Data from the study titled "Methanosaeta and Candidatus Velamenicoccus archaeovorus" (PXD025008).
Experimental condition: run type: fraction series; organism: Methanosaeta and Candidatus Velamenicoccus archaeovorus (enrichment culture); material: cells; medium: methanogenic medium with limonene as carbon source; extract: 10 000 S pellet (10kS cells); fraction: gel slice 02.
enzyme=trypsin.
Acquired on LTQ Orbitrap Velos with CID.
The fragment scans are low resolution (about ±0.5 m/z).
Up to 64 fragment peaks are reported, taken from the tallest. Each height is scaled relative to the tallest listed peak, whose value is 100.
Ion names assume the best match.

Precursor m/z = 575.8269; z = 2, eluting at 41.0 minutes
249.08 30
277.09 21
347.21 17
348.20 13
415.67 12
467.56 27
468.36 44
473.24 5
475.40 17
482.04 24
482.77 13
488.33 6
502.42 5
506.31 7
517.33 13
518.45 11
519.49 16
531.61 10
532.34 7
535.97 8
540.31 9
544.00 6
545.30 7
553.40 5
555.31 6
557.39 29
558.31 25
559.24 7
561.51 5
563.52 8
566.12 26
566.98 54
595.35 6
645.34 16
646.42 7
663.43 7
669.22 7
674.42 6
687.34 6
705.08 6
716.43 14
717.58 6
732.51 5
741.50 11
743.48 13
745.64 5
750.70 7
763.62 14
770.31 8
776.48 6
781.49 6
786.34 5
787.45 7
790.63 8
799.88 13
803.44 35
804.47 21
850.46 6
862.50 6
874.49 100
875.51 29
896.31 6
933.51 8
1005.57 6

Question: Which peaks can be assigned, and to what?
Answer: 347.21 (y3), 517.33 (y5), 645.34 (y6), 716.43 (y7), 803.44 (y8), 874.49 (y9), 519.49 (y10++), 277.09 (b2), 348.20 (b3), 506.31 (b5), 488.33 (b5-H2O), 787.45 (b8-NH3), 249.08 (a2), 663.43 (a7), 776.48 (a8), 566.98 (precursor-H2O++), 646.42 (y6 M+1), 717.58 (y7 M+1), 875.51 (y9 M+1)

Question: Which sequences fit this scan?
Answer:
#1 LYASAQGISLK: confident

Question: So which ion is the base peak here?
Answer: The signal at m/z 874.49 corresponds to y9, namely the last 9 residues (ASAQGISLK), charge 1+.

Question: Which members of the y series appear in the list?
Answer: y3, y5, y6, y7, y8, y9 and y10.

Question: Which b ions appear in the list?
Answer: b2, b3 and b5.

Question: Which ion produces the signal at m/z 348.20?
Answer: Ion b3 is the peak at m/z 348.20: the first 3 residues (LYA), charge 1+.